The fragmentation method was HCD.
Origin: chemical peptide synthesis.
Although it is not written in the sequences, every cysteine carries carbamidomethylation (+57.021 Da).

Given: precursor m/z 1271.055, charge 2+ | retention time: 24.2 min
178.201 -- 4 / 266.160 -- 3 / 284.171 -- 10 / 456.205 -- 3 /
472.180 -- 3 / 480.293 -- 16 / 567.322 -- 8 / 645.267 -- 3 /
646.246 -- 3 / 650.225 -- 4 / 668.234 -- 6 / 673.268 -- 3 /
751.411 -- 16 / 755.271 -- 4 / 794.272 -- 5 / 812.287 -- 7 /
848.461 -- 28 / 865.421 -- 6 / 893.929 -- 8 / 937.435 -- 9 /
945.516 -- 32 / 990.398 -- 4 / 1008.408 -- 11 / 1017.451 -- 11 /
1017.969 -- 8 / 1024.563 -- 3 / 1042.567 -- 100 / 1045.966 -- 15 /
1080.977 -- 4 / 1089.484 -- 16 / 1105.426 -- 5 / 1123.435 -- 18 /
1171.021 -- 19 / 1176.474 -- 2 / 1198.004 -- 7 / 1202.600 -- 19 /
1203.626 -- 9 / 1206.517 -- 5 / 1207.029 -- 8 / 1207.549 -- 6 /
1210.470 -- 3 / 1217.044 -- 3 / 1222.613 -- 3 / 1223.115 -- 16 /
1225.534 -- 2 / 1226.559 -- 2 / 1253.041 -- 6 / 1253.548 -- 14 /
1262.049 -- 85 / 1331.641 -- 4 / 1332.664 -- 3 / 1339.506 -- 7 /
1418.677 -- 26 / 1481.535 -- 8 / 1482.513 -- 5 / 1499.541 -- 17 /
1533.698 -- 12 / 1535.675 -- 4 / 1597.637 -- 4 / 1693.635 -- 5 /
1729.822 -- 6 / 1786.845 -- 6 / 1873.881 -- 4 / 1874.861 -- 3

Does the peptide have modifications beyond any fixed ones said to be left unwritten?
The answer is no.

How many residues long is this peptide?
24 residues in total.

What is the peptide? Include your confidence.
EAYSGCSGPVDSECPPPPSSPVHK (prob. 99%)

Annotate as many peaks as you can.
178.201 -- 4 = ? / 266.160 -- 3 = y2-H2O / 284.171 -- 10 = y2 / 456.205 -- 3 = ? /
472.180 -- 3 = ? / 480.293 -- 16 = y4 / 567.322 -- 8 = y5 / 645.267 -- 3 = ? /
646.246 -- 3 = ? / 650.225 -- 4 = b6-H2O / 668.234 -- 6 = b6 / 673.268 -- 3 = ? /
751.411 -- 16 = y7 / 755.271 -- 4 = b7 / 794.272 -- 5 = b8-H2O / 812.287 -- 7 = b8 /
848.461 -- 28 = y8 / 865.421 -- 6 = y16²⁺ / 893.929 -- 8 = y17²⁺ / 937.435 -- 9 = y18²⁺ /
945.516 -- 32 = y9 / 990.398 -- 4 = b10-H2O / 1008.408 -- 11 = b10 / 1017.451 -- 11 = y19²⁺ /
1017.969 -- 8 = ? / 1024.563 -- 3 = y10-H2O / 1042.567 -- 100 = y10 / 1045.966 -- 15 = y20²⁺ /
1080.977 -- 4 = y21-NH3²⁺ / 1089.484 -- 16 = y21²⁺ / 1105.426 -- 5 = b11-H2O / 1123.435 -- 18 = b11 /
1171.021 -- 19 = y22²⁺ / 1176.474 -- 2 = ? / 1198.004 -- 7 = b23²⁺ / 1202.600 -- 19 = y11 /
1203.626 -- 9 = ? / 1206.517 -- 5 = y23²⁺ / 1207.029 -- 8 = y23²⁺+i / 1207.549 -- 6 = ? /
1210.470 -- 3 = b12 / 1217.044 -- 3 = ? / 1222.613 -- 3 = ? / 1223.115 -- 16 = ? /
1225.534 -- 2 = ? / 1226.559 -- 2 = ? / 1253.041 -- 6 = ? / 1253.548 -- 14 = ? /
1262.049 -- 85 = prec-H2O²⁺ / 1331.641 -- 4 = y12 / 1332.664 -- 3 = ? / 1339.506 -- 7 = b13 /
1418.677 -- 26 = y13 / 1481.535 -- 8 = b14-H2O / 1482.513 -- 5 = ? / 1499.541 -- 17 = b14 /
1533.698 -- 12 = y14 / 1535.675 -- 4 = ? / 1597.637 -- 4 = ? / 1693.635 -- 5 = b16 /
1729.822 -- 6 = y16 / 1786.845 -- 6 = y17 / 1873.881 -- 4 = y18 / 1874.861 -- 3 = ?

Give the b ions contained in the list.
b6, b7, b8, b10, b11, b12, b13, b14, b16 and b23.

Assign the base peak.
It is y10 at m/z 1042.567: the last 10 residues (PPPPSSPVHK), charge 1+.

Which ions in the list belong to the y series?
y2, y4, y5, y7, y8, y9, y10, y11, y12, y13, y14, y16, y17, y18, y19, y20, y21, y22 and y23.

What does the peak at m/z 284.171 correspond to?
The m/z 284.171 peak is y2, meaning the last 2 residues (HK), charge 1+.